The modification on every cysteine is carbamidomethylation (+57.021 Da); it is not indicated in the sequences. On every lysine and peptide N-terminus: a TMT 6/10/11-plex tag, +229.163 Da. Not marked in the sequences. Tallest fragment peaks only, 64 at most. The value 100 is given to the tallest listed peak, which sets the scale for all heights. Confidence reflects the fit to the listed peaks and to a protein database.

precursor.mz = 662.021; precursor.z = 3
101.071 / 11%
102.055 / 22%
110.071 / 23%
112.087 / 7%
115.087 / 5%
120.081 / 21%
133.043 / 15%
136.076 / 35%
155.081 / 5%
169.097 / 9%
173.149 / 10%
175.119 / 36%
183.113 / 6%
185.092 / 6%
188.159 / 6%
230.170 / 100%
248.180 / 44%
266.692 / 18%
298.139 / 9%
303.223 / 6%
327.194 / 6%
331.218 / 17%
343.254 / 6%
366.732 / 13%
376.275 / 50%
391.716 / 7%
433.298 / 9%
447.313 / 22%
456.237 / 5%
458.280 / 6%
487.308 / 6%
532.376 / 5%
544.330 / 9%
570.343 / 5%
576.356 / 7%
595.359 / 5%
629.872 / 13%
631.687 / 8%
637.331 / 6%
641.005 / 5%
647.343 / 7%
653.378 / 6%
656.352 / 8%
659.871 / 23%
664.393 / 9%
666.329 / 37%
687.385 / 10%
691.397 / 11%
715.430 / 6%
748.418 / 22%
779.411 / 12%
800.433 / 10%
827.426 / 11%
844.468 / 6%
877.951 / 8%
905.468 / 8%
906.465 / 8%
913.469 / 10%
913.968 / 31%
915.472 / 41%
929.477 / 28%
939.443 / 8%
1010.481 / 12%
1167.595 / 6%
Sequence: TYGN(deam)LCALEAEKR 98%
Modifications: deamidation on N4
Formula: C80[13C]8H144N20[15N]2O27S
Share of listed intensity explained: 44%
Explained peaks:
101.071 / 11% <?>
102.055 / 22% <imm. E>
110.071 / 23% <?>
112.087 / 7% <imm. R-NH3>
115.087 / 5% <?>
120.081 / 21% <?>
133.043 / 15% <imm. C(cam)>
136.076 / 35% <imm. Y>
155.081 / 5% <?>
169.097 / 9% <?>
173.149 / 10% <?>
175.119 / 36% <y1>
183.113 / 6% <?>
185.092 / 6% <?>
188.159 / 6% <?>
230.170 / 100% <tag ion>
248.180 / 44% <?>
266.692 / 18% <y2++>
298.139 / 9% <?>
303.223 / 6% <a1>
327.194 / 6% <?>
331.218 / 17% <b1>
343.254 / 6% <?>
366.732 / 13% <y4++>
376.275 / 50% <?>
391.716 / 7% <?>
433.298 / 9% <?>
447.313 / 22% <?>
456.237 / 5% <?>
458.280 / 6% <?>
487.308 / 6% <?>
532.376 / 5% <y2>
544.330 / 9% <?>
570.343 / 5% <?>
576.356 / 7% <?>
595.359 / 5% <?>
629.872 / 13% <?>
631.687 / 8% <?>
637.331 / 6% <?>
641.005 / 5% <?>
647.343 / 7% <?>
653.378 / 6% <?>
656.352 / 8% <parent-NH3+++>
659.871 / 23% <y9++>
664.393 / 9% <?>
666.329 / 37% <b4>
687.385 / 10% <internal EAEK>
691.397 / 11% <?>
715.430 / 6% <y4-NH3>
748.418 / 22% <?>
779.411 / 12% <b5>
800.433 / 10% <?>
827.426 / 11% <y12++>
844.468 / 6% <y5-NH3>
877.951 / 8% <?>
905.468 / 8% <b12++>
906.465 / 8% <?>
913.469 / 10% <?>
913.968 / 31% <?>
915.472 / 41% <?>
929.477 / 28% <?>
939.443 / 8% <b6>
1010.481 / 12% <b7>
1167.595 / 6% <?>

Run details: The sample was sourced from Eriocheir sinensis. Proteome profiling of the androgenic gland of the Chinese mitten crab, part of a genome project that combined multiple omics to study sexual development. Androgenic gland samples from three crabs were analysed with no experimental groups. Sample conditions: material: androgenic gland. Protein digestion was performed with trypsin. MS instrument: Q Exactive HF | fragmentation: HCD.